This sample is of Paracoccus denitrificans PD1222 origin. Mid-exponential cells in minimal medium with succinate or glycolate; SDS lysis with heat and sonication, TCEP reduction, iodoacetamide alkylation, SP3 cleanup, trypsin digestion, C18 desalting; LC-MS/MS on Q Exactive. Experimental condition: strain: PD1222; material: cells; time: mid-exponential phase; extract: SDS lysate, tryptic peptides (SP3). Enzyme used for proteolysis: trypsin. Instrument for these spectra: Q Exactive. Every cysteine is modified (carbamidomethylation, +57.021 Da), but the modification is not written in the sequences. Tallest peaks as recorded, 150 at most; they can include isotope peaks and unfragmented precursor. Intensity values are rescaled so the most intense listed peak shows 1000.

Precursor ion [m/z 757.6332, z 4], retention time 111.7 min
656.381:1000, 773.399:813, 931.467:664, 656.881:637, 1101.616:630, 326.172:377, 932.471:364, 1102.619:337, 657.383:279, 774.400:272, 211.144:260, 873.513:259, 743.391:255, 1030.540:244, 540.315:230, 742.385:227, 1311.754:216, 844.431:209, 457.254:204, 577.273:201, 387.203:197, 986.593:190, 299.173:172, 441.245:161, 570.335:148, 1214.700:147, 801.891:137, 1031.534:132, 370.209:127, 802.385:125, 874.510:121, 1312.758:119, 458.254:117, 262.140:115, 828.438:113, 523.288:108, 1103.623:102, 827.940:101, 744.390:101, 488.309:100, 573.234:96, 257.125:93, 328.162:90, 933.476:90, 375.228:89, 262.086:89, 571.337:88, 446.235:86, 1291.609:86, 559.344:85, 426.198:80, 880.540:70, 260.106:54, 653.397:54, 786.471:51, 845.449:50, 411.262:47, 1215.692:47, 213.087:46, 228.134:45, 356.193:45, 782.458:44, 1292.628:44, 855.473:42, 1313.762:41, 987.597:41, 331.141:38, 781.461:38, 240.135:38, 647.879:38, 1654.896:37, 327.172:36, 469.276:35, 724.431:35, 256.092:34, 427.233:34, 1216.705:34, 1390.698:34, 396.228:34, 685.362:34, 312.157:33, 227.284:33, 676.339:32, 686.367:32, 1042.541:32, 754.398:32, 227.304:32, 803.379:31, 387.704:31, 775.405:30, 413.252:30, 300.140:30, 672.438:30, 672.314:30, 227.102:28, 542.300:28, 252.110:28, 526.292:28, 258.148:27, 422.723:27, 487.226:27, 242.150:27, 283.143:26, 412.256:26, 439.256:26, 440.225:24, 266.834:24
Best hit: ALNAAVIAGVMQATNPDVNM[Oxidation]VSAPVMAAER, probability 98%
Modifications: oxidation on M20; Chemical formula: C127H215N37O42S3; Matched intensity: 37%; Bonds covered: 18 of 29; From protein: D-3-phosphoglycerate dehydrogenase (Pden_0814, A1B082); Stretches of unproven order: A1-N3, M11-N15, P16-D17, N19-M20, A27-R30
What each peak is: 228.134 AGV internal, 242.150 AAV internal, 257.125 NAA internal, 299.173 b3, 312.157 PDV internal, 356.193 NAAV internal, 370.209 b4, 387.203 y7²⁺, 387.704 y7²⁺ iso1, 413.252 a5, 422.723 y8²⁺, 426.198 NPDV internal, 441.245 b5, 446.235 y4, 523.288 b6-NH3, 540.315 b6, 573.234 PDVNM[Oxidation] internal, 577.273 y5, 653.397 b7, 676.339 y6, 724.431 b8, 773.399 y7, 774.400 y7 iso1, 775.405 y7 iso2, 781.461 b9, 801.891 y15²⁺, 844.431 y8, 880.540 b10, 931.467 y9, 932.471 y9 iso1, 933.476 y9 iso2, 1030.540 y10, 1291.609 y12, 1390.698 y13
Likely co-fragmented peptide: AMPIDLSNLALLDK/2 at m/z 757.42, with 262.140 y2, 300.140 b3, 488.309 y4, 559.344 y5, 786.471 y7, 986.593 y9, 1101.616 y10, 1214.700 y11, 1311.754 y12